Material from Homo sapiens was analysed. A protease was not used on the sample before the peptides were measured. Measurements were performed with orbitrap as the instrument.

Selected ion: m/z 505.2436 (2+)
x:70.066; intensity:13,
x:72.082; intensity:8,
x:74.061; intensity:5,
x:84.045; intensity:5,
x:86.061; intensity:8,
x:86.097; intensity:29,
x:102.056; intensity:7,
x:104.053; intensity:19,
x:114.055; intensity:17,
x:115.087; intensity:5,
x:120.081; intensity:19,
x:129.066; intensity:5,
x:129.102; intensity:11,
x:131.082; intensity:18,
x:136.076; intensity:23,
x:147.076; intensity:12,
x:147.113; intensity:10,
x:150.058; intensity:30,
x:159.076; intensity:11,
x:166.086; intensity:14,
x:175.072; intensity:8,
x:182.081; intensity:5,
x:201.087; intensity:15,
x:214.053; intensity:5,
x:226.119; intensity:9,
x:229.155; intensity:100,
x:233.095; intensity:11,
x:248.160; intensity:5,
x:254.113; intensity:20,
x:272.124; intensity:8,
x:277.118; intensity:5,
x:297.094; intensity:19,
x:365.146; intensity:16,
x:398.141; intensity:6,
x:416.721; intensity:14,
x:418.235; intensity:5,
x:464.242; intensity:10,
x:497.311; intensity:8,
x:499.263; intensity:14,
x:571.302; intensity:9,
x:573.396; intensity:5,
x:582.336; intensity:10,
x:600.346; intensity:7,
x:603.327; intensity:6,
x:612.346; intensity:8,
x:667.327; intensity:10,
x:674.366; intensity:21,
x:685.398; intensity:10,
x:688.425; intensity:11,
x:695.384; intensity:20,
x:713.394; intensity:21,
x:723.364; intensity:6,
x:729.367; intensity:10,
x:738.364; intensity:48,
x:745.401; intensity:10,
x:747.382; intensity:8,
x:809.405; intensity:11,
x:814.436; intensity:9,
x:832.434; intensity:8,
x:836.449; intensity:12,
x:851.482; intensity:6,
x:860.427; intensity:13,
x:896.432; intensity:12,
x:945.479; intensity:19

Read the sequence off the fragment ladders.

Neutral mass 1008.473 Da (precursor m/z 505.2436, 2+).

y ions: C-terminus first, starting mass water plus a proton (19.018):
y1 150.058: +131.040 = M
y2 297.094: +147.036 = M(+15.99)
y3 398.141: +101.047 = T
y5 667.327: +269.186 = possibly L/I + R (order not shown)
y6 738.364: +71.037 = A
y7 809.405: +71.041 = A
y8 896.432: +87.027 = S
Last y ion to MH+: 113.05 = A with the terminal +42.01

b series read N-terminus first; origin at a proton (1.007):
b1 114.055: +113.048 = A with the terminal +42.01
b2 201.087: +87.032 = S
b3 272.124: +71.037 = A
b5 499.263: +227.139 = possibly A + R, or L/I + N, or Q + V (order not shown)
b6 612.346: +113.083 = L/I
b7 713.394: +101.048 = T
b8 860.427: +147.033 = M(+15.99)
Beyond the last b ion, up to the whole peptide (MH+, less water): 131.04 = M

Given the precursor mass, the b ion at 499.263 and the y ion at 667.327 break bonds that are 156.10 apart: R

Match = [Acetyl]-ASAARLTM[Oxidation]M, mass (calc.) = 1008.473 Da. These steps cannot tell L from I.

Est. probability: 0.99
Ion assignments: 150.06 -> y1; 297.09 -> y2; 398.14 -> y3; 667.33 -> y5; 738.36 -> y6; 809.41 -> y7; 896.43 -> y8; 114.06 -> b1; 201.09 -> b2; 272.12 -> b3; 499.26 -> b5; 612.35 -> b6; 713.39 -> b7; 860.43 -> b8; 233.10 -> y2-CH4SO; 603.33 -> y5-CH4SO; 674.37 -> y6-CH4SO; 745.40 -> y7-CH4SO; 254.11 -> b3-H2O; 695.38 -> b7-H2O; 86.06 -> a1; 685.40 -> a7; 832.43 -> a8; 74.06 -> immonium T; 86.10 -> immonium L/I; 104.05 -> immonium M